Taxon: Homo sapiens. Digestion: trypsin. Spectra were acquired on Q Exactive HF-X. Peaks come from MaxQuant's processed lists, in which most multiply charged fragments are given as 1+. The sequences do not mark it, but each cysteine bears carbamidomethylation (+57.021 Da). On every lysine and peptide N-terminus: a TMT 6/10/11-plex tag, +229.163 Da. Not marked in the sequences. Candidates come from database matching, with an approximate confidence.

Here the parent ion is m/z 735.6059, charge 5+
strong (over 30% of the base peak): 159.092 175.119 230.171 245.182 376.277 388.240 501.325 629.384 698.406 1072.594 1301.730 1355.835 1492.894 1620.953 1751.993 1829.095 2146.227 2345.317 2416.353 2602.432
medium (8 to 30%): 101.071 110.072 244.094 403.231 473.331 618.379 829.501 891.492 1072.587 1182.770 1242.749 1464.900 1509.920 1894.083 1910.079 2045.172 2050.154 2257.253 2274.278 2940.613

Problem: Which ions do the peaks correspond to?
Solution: y1 +R 175.119, y3 +VE 403.231, y9 1301.730, y12 +GKL 1829.095, y14 +TD 2045.172, y15 +T 2146.227, y16 +Q 2274.278, y17 +A 2345.317, y18 +A 2416.353, y19 +W 2602.432, b2 +SA 388.240, b3 +L 501.325, b4 +Q 629.384, b6 +SI 829.501, b8 +NE 1072.587, y16-NH3 2257.253, y22-H2O 2940.613, b5-H2O 698.406, a3 473.331, int NE 244.094, imm(Q) 101.071, imm(W) 159.092, cleaved tag 230.171

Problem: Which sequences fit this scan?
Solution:
1) SALQSINEWAAQTTDGKLPEVTKDVER (prob. 99%)

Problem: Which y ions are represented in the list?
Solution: y1, y3, y9, y12, y14, y15, y16, y17, y18 and y19.

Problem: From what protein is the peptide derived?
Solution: Serpin H1 (SERPINH1, P50454), residues 168 to 194.

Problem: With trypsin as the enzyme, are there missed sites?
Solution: 2; cleavage was missed after K17 and K23.

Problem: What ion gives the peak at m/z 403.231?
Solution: Assignment for m/z 403.231: y3, i.e. the last 3 residues (VER), charge 1+.